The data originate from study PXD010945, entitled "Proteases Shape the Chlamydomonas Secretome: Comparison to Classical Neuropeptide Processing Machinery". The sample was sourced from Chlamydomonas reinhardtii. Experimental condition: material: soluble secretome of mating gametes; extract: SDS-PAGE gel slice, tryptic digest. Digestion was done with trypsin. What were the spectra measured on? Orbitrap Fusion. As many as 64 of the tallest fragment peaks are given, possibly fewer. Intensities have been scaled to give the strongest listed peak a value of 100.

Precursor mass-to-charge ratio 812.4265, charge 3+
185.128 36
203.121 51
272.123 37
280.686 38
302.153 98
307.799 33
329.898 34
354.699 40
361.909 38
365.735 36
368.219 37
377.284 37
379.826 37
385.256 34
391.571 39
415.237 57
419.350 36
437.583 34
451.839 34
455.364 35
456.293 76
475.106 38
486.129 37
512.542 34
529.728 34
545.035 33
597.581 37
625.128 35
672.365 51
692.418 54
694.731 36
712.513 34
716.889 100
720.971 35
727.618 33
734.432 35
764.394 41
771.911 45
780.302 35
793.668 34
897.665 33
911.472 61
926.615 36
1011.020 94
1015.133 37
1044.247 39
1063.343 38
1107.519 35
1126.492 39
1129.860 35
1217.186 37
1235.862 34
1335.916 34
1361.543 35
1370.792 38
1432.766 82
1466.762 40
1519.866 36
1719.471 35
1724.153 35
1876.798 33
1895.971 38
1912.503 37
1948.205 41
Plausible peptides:
1) MVAIAQNFQPTDGAWIHVAPLR (very likely)
Formula: C111H171N31O29S
Theoretical neutral mass: 2434.2580 Da
Intensity explained: 28%
Bond coverage: 7 of 21
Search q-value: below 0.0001
Taxon: Chlamydomonas reinhardtii
Observed mass: 2434.258 Da
Stretches of unproven order: M1-A3, A5-Q6, N7-Q9, P10-I16, H17-V18, P20-R22
Peak assignments: 203.121: a2 | 302.153: b3 | 385.256: y3 | 415.237: b4 | 456.293: y4 | 692.418: y6 | 716.889: y13^2 | 771.911: y14-H2O^2 | 911.472: y16^2 | 1011.020: y18^2 | 1432.766: y13